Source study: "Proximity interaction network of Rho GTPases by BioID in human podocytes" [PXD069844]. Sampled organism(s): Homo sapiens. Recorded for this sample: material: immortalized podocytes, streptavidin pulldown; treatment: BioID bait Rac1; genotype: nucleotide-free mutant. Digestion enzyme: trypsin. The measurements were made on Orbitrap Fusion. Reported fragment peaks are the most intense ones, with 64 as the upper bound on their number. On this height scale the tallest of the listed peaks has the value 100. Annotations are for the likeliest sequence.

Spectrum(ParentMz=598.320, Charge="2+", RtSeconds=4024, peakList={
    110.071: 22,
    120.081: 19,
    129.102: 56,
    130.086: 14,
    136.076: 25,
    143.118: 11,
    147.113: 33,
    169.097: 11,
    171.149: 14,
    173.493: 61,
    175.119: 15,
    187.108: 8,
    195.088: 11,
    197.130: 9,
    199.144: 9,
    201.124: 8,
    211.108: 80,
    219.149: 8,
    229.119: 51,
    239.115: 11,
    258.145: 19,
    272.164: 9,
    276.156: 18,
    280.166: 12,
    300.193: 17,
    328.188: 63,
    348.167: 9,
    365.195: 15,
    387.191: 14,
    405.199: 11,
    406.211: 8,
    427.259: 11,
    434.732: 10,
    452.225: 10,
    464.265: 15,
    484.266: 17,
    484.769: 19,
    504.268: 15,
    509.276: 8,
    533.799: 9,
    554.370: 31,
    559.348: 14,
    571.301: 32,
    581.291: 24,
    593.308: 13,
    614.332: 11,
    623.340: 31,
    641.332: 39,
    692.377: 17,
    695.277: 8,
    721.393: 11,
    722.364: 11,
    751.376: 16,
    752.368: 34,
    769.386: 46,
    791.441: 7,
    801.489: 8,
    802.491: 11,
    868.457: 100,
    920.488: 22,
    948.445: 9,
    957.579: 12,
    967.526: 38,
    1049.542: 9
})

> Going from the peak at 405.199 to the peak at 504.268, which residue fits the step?
gap=99.069; residue=valine (V); residue mass=99.068

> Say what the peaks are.
immonium H	110.071
y1-H2O+	129.102
y1-NH3+	130.086
y1+	147.113
int(VV-CO)	171.149
int(VV)	199.144
a2+	201.124
b2-H2O+	211.108
b2+	229.119
y2-H2O+	258.145
y2+	276.156
a3+	300.193
b3+	328.188
int(VQH)	365.195
y3-H2O+	387.191
y3+	405.199
b4+	427.259
y7++	434.732
int(VVQH)	464.265
y8++	484.266
y8++ isotope	484.769
y4+	504.268
y9++	533.799
y5+	641.332
b6+	692.377
y6-H2O+	751.376
y6-NH3+	752.368
y6+	769.386
b7+	791.441
y7+	868.457
b8+	920.488
y8+	967.526
b9+	1049.542

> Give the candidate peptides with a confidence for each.
[Acetyl]-SVVVQHVEEK - confident, 99%

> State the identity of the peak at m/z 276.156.
The ion observed at m/z 276.156 is y2+. It represents the last 2 residues (EK), charge 1+.

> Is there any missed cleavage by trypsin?
No missed sites.